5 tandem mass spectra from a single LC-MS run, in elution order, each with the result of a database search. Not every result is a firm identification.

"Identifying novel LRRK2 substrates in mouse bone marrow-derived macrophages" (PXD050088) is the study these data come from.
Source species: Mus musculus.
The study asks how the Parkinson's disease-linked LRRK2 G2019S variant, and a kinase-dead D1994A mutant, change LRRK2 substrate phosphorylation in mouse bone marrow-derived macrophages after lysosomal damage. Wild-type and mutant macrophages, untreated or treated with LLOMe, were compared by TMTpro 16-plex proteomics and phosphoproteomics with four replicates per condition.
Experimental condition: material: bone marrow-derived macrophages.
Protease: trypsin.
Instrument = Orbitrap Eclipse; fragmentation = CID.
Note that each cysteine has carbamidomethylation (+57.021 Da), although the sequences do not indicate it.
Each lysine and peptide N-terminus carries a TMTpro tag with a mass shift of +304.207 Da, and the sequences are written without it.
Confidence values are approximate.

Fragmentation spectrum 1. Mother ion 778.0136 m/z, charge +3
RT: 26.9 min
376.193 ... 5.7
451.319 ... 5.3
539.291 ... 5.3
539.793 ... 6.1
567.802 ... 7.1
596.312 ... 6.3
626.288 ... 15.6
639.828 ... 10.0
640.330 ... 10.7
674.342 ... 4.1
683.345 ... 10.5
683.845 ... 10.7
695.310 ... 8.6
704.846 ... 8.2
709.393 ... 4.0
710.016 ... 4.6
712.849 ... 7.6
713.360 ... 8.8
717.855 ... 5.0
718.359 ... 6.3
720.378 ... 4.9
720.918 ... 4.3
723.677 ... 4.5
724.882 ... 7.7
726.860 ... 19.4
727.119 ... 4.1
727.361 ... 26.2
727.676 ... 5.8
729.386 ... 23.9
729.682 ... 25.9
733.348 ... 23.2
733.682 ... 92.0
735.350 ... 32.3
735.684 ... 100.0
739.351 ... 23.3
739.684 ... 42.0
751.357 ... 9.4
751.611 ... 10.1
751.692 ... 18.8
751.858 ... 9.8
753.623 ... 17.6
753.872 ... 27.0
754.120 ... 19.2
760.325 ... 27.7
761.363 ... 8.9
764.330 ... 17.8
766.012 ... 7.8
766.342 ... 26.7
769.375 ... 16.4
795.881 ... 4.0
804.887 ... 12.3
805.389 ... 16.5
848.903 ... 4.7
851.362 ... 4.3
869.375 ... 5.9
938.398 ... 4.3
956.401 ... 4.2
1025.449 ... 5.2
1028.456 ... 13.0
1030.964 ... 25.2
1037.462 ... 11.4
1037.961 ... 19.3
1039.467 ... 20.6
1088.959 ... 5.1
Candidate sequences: {"PRNQGGYGGSSSSS(ph)SYGSGR": "fair", "PRNQGGYGGSSSS(ph)SSYGSGR": "speculative", "PRNQGGYGGSSS(ph)SSSYGSGR": "speculative"}
Protein: Heterogeneous nuclear ribonucleoprotein A1 (Hnrnpa1, P49312); Position in protein: 299-318
Peak labels under the best match:
- y4+, 376.193
- y6+, 626.288
- b7++, 539.291
- b8++, 567.802
- b9++, 596.312
- b10++, 639.828
- b11++, 683.345
- b12++, 726.860
- y7-H3PO4+, 695.310
- y9-H3PO4+, 869.375
- y10-H3PO4+, 956.401
- b11-H2O++, 674.342
- b12-H2O++, 717.855
- b14-H3PO4++, 804.887
- b7++ isotope, 539.793
- b10++ isotope, 640.330
- b11++ isotope, 683.845
- b12-H2O++ isotope, 718.359
- b12++ isotope, 727.361
- b14-H3PO4++ isotope, 805.389

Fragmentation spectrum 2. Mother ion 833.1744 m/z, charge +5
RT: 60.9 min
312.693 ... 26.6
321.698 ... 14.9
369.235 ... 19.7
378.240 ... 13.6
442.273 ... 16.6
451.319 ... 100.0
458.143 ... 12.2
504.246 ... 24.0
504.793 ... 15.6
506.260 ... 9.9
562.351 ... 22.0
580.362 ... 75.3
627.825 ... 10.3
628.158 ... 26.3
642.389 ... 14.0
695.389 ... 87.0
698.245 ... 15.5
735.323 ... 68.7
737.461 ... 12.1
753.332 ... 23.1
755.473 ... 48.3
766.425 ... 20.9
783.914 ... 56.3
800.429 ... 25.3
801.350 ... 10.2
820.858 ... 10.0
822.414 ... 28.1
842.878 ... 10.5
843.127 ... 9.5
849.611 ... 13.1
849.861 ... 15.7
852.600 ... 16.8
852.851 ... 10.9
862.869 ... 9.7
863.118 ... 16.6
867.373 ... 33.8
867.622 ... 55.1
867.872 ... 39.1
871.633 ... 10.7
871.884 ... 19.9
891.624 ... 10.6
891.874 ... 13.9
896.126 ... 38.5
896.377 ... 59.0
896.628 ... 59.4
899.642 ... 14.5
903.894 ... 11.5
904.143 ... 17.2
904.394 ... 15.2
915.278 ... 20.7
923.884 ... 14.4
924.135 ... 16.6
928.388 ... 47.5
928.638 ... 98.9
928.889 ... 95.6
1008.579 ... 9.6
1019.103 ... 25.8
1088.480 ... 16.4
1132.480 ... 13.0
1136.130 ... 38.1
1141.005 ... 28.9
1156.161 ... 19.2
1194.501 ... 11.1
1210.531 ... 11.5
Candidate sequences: {"HVTLPSS(ph)PRSNT(ph)PM(ox)GDKDDDDDDDADEK with an M+1 precursor": "tentative", "HVTLPSS(ph)PRS(ph)NTPM(ox)GDKDDDDDDDADEK with an M+1 precursor": "speculative", "HVTLPS(ph)SPRSNT(ph)PM(ox)GDKDDDDDDDADEK with an M+1 precursor": "speculative"}
Protein: E3 ubiquitin-protein ligase UBR4 (Ubr4, A2AN08); Position in protein: 2710-2737
Peak labels under the best match:
- y1+, 451.319
- y2+, 580.362
- y3+, 695.389
- y4+, 766.425
- y14++, 1088.480
- y16++, 1210.531
- y21+++, 1019.103
- y24+++, 1136.130
- b1+, 442.273
- b3+, 642.389
- b3++, 321.698
- b4+, 755.473
- b4++, 378.240
- b24+++, 1132.480
- b25+++, 1156.161
- b26+++, 1194.501
- y2-H2O+, 562.351
- b3-H2O++, 312.693
- b4-H2O+, 737.461
- b4-H2O++, 369.235
- b7-H3PO4+, 1008.579
- b7-H3PO4++, 504.793
- b12-H3PO4++, 822.414

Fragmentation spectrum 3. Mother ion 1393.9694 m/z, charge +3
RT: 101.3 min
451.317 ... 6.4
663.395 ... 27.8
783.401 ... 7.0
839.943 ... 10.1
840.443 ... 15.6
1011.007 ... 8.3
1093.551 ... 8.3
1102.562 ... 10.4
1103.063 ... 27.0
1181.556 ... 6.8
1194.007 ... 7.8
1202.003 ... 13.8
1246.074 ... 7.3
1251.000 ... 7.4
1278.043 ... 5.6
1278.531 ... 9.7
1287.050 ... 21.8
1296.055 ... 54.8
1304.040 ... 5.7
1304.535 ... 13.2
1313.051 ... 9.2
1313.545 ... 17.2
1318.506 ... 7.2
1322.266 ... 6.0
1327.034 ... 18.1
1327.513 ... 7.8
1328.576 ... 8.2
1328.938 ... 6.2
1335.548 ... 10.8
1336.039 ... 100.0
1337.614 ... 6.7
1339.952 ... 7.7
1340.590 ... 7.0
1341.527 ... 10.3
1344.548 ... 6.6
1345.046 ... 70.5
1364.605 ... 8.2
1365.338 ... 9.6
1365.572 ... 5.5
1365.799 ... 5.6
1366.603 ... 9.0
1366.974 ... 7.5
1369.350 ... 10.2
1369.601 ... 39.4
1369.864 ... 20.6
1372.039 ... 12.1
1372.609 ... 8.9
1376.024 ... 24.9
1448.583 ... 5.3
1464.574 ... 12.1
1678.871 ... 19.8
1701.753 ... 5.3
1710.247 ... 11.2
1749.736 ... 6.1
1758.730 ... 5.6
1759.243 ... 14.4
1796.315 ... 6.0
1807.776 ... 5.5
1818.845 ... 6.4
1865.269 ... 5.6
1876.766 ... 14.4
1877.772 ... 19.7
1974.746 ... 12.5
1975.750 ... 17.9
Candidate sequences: {"MLPHAPGVQMQ(deam)AIPEDAIPEES(ph)GDEDEEDPDK with an M+1 precursor": "speculative", "MLPHAPGVQ(deam)MQAIPEDAIPEES(ph)GDEDEEDPDK with an M+1 precursor": "speculative"}
Peak labels under the best match:
- y1+, 451.317
- y3+, 663.395
- y14+, 1974.746
- b13++, 840.443
- b16++, 1011.007
- b18++, 1103.063
- b29++, 1758.730
- y14-H3PO4+, 1876.766
- b29-H2O++, 1749.736
- b29++ isotope, 1759.243
- y14-H3PO4+ isotope, 1877.772
- y14+ isotope, 1975.750

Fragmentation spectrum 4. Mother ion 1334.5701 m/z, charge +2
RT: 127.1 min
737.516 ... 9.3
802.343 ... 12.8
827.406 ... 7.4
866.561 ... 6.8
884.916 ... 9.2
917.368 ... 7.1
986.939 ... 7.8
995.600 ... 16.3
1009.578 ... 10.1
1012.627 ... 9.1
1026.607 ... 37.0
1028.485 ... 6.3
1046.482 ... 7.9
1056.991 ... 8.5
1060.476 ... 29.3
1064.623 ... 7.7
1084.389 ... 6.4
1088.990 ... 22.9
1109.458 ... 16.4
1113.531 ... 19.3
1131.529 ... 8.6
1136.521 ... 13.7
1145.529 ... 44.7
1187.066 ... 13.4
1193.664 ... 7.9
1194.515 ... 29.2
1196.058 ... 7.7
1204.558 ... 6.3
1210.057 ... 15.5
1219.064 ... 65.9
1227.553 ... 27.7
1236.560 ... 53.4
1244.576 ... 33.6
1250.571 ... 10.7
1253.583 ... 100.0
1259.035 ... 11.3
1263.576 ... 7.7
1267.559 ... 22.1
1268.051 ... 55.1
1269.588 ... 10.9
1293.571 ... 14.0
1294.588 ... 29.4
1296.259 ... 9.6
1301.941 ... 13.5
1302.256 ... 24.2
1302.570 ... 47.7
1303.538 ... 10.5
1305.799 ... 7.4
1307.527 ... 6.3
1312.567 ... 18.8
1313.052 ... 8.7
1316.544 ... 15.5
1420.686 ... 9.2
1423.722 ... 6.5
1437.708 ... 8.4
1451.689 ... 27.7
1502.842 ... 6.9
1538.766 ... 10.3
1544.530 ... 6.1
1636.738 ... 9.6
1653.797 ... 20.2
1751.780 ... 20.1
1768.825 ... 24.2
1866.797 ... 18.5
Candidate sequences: {"KEES(ph)EESDEDM(ox)GFGLFD": "good"}
PTMs: phosphorylation on S4 and oxidation on M11; Share of listed intensity explained: 43%; Protein: Large ribosomal subunit protein uL10 (Rplp0, P14869); Position in protein: 301-317
Peak labels:
- y7+, 802.343
- y8+, 917.368
- b1+, 737.516
- b2+, 866.561
- b3+, 995.600
- b6+, 1420.686
- b9+, 1751.780
- b10+, 1866.797
- b13++, 1109.458
- b15++, 1194.515
- b16++, 1268.051
- b4-H3PO4+, 1064.623
- b5-H3PO4+, 1193.664
- b9-H3PO4+, 1653.797
- b9-H3PO4++, 827.406
- b10-H3PO4+, 1768.825
- b10-H3PO4++, 884.916
- b12-H3PO4++, 986.939
- b13-H3PO4++, 1060.476
- b14-H3PO4++, 1088.990
- b15-H3PO4++, 1145.529
- b16-H3PO4++, 1219.064
- b16-H2O++, 1259.035
- p-CH4SO++, 1302.570

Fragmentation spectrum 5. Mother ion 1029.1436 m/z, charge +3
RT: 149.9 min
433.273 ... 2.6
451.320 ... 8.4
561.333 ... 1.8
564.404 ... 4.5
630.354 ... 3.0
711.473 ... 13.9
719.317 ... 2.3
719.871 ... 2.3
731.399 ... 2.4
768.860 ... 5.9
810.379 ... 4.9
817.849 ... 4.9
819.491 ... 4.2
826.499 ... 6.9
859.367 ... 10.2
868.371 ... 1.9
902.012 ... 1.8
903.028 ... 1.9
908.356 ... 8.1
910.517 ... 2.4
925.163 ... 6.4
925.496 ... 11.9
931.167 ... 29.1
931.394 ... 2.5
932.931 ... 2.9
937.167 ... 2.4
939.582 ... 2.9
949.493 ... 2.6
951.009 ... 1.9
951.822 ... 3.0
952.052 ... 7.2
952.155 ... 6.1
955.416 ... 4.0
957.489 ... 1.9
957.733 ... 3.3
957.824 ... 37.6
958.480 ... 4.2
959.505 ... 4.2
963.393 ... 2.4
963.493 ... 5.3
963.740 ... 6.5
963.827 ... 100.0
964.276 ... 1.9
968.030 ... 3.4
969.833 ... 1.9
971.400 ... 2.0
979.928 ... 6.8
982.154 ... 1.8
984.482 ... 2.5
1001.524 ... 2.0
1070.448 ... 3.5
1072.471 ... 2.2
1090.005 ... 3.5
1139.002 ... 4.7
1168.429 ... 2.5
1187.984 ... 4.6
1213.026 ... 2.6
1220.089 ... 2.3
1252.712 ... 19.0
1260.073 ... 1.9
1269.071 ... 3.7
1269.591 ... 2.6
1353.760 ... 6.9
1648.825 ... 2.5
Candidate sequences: {"QQS(ph)TGS(ph)DRLS(ph)QTPESLDFLK": "fair", "QQST(ph)GS(ph)DRLS(ph)QTPESLDFLK": "speculative", "QQS(ph)T(ph)GSDRLS(ph)QTPESLDFLK": "speculative"}
Protein: Unconventional myosin-Ie (Myo1e, E9Q634); Position in protein: 999-1018
Peak labels under the best match:
- y1+, 451.320
- y2+, 564.404
- y3+, 711.473
- y4+, 826.499
- y5+, 939.582
- y8+, 1252.712
- y9+, 1353.760
- y11+, 1648.825
- y13++, 959.505
- b1+, 433.273
- b2+, 561.333
- b7+, 1168.429
- b17++, 1187.984
- y13-H3PO4++, 910.517
- y14-H3PO4++, 968.030
- b3-H3PO4+, 630.354
- b4-H3PO4+, 731.399
- b6-H3PO4+, 955.416
- b7-H3PO4+, 1070.448
- b11-H3PO4++, 817.849
- b12-H2O++, 908.356
- b17-H3PO4++, 1139.002
- b19-H3PO4++, 1269.071